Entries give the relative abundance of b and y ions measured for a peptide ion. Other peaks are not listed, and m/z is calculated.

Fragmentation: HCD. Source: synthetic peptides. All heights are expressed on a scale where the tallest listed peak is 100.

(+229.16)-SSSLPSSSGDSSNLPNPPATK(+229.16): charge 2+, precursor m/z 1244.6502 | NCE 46
  317.202, 22 "b1"
  376.276, 23 "y1"
  404.234, 40 "b2"
  477.323, 25 "y2"
  491.266, 100 "b3"
  548.361, 13 "y3"
  604.350, 53 "b4"
  645.413, 46 "y4"
  701.403, 3 "b5"
  742.466, 57 "y5"
  788.435, 9 "b6"
  875.467, 4 "b7"
  962.499, 2 "b8"
  1134.548, 6 "b10"
  1422.655, 3 "b13"

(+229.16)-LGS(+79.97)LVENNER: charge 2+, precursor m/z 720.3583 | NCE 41
  175.119, 100 "y1"
  304.162, 18 "y2"
  343.254, 47 "b1"
  400.276, 37 "b2"
  418.204, 11 "y3"
  532.247, 45 "y4"
  661.290, 11 "y5"
  760.358, 8 "y6"
  779.427, 2 "b5"
  873.442, 7 "y7"

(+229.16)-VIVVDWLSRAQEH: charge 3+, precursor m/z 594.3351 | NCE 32
  156.077, 100 "y1"
  285.119, 7 "y2"
  329.239, 10 "b1"
  364.178, 2 "y6^2+"
  420.720, 4 "y7^2+"
  442.323, 16 "b2"
  484.215, 3 "y4"
  513.759, 49 "y8^2+"
  541.391, 26 "b3"
  571.273, 4 "y9^2+"
  620.807, 2 "y10^2+"
  640.316, 4 "y5"
  640.460, 10 "b4"
  649.395, 9 "b9^2+"
  670.341, 1 "y11^2+"
  684.914, 6 "b10^2+"
  726.883, 4 "y12^2+"
  727.348, 30 "y6"
  748.943, 27 "b11^2+"
  755.486, 63 "b5"
  813.464, 90 "b12^2+"
  840.432, 14 "y7"
  941.566, 8 "b6"
  1026.512, 4 "y8"
  1141.538, 6 "y9"

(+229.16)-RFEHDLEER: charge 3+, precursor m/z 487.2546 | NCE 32
  175.119, 47 "y1"
  193.639, 6 "b1^2+"
  267.173, 2 "b2^2+"
  304.162, 72 "y2"
  331.695, 31 "b3^2+"
  386.271, 1 "b1"
  399.691, 8 "y6^2+"
  400.224, 12 "b4^2+"
  433.204, 7 "y3"
  457.738, 100 "b5^2+"
  514.280, 22 "b6^2+"
  546.288, 44 "y4"
  578.801, 66 "b7^2+"
  643.322, 27 "b8^2+"
  661.315, 31 "y5"
  798.374, 15 "y6"
  914.468, 2 "b5"
  927.417, 3 "y7"
  1074.485, 2 "y8"

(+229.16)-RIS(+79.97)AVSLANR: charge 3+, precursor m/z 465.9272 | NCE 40
  175.119, 67 "y1"
  193.639, 69 "b1^2+"
  250.181, 7 "b2^2+"
  289.162, 9 "y2"
  333.681, 7 "b3^2+"
  360.199, 52 "y3"
  369.199, 5 "b4^2+"
  386.271, 17 "b1"
  418.733, 4 "b5^2+"
  473.283, 40 "y4"
  560.315, 100 "y5"
  659.383, 23 "y6"
  730.421, 21 "y7"

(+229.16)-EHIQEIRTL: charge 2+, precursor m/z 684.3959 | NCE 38
  233.150, 13 "y2"
  359.213, 78 "b1"
  369.211, 42 "b4^2+"
  389.251, 15 "y3"
  433.732, 66 "b5^2+"
  490.274, 9 "b6^2+"
  496.272, 81 "b2"
  502.335, 100 "y4"
  505.293, 18 "y8^2+"
  568.325, 32 "b7^2+"
  609.356, 59 "b3"
  618.849, 10 "b8^2+"
  631.377, 11 "y5"
  737.414, 30 "b4"
  759.436, 31 "y6"
  866.457, 66 "b5"
  872.520, 27 "y7"
  979.541, 15 "b6"
  1009.579, 41 "y8"

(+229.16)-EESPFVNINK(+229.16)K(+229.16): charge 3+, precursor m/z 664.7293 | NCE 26
  359.213, 35 "b1"
  367.270, 7 "y2^2+"
  376.276, 29 "y1"
  424.292, 30 "y3^2+"
  480.834, 34 "y4^2+"
  488.255, 56 "b2"
  537.855, 41 "y5^2+"
  575.287, 41 "b3"
  587.390, 15 "y6^2+"
  709.450, 76 "y8^2+"
  733.534, 10 "y2"
  752.966, 100 "y9^2+"
  808.956, 46 "b10^2+"
  817.488, 70 "y10^2+"
  819.409, 45 "b5"
  847.577, 45 "y3"
  960.661, 12 "y4"
  1032.520, 30 "b7"
  1074.703, 17 "y5"
  1145.604, 7 "b8"

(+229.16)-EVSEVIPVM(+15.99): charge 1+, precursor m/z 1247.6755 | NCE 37
  166.053, 3 "y1"
  265.122, 2 "y2"
  359.213, 16 "b1"
  362.174, 4 "y3"
  458.281, 12 "b2"
  545.313, 14 "b3"
  674.356, 100 "b4"
  773.424, 54 "b5"
  886.508, 15 "b6"

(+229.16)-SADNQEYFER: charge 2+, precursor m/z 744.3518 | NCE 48
  175.119, 100 "y1"
  304.162, 12 "y2"
  317.202, 40 "b1"
  388.239, 34 "b2"
  451.230, 9 "y3"
  503.266, 90 "b3"
  614.293, 23 "y4"
  617.309, 36 "b4"
  743.336, 4 "y5"
  745.368, 27 "b5"
  871.394, 3 "y6"
  874.410, 23 "b6"
  985.437, 16 "y7"
  1037.474, 3 "b7"
  1100.464, 2 "y8"
  1171.501, 1 "y9"

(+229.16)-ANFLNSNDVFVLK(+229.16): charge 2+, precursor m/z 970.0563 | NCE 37
  301.207, 43 "b1"
  376.276, 100 "y1"
  415.250, 64 "b2"
  489.360, 84 "y2"
  562.319, 77 "b3"
  588.428, 45 "y3"
  675.403, 61 "b4"
  735.497, 51 "y4"
  789.446, 45 "b5"
  834.565, 41 "y5"
  876.478, 14 "b6"
  949.592, 13 "y6"
  990.521, 12 "b7"
  1063.635, 12 "y7"
  1105.548, 91 "b8"
  1150.667, 20 "y8"
  1204.616, 36 "b9"
  1264.710, 23 "y9"
  1351.684, 36 "b10"
  1377.794, 12 "y10"
  1450.753, 23 "b11"
  1524.862, 5 "y11"
  1563.837, 10 "b12"
  1638.905, 6 "y12"

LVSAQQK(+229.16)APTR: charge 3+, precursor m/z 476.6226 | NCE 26
  175.119, 1 "y1"
  213.160, 9 "b2"
  300.192, 1 "b3"
  373.219, 3 "y3"
  401.261, 2 "y5^2+"
  444.257, 2 "y4"
  465.290, 5 "y6^2+"
  529.319, 7 "y7^2+"
  564.838, 7 "y8^2+"
  608.354, 100 "y9^2+"
  657.888, 10 "y10^2+"

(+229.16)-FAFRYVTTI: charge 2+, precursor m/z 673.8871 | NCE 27
  132.102, 9 "y1"
  233.150, 44 "y2"
  334.197, 19 "y3"
  376.226, 30 "b4^2+"
  377.239, 35 "b1"
  448.276, 16 "b2"
  457.758, 14 "b5^2+"
  507.292, 26 "b6^2+"
  557.816, 45 "b7^2+"
  595.344, 15 "b3"
  608.340, 100 "b8^2+"
  751.445, 5 "b4"
  752.430, 8 "y6"
  899.499, 12 "y7"
  970.536, 27 "y8"
  1013.577, 10 "b6"
  1114.625, 10 "b7"

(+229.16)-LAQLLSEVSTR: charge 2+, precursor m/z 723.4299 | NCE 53
  175.119, 57 "y1"
  276.167, 11 "y2"
  296.158, 8 "y5^2+"
  343.254, 72 "b1"
  363.199, 9 "y3"
  414.291, 60 "b2"
  462.267, 17 "y4"
  542.350, 100 "b3"
  591.310, 2 "y5"
  655.434, 33 "b4"
  678.342, 4 "y6"
  768.518, 8 "b5"
  791.426, 3 "y7"
  855.550, 4 "b6"
  904.510, 2 "y8"
  984.593, 2 "b7"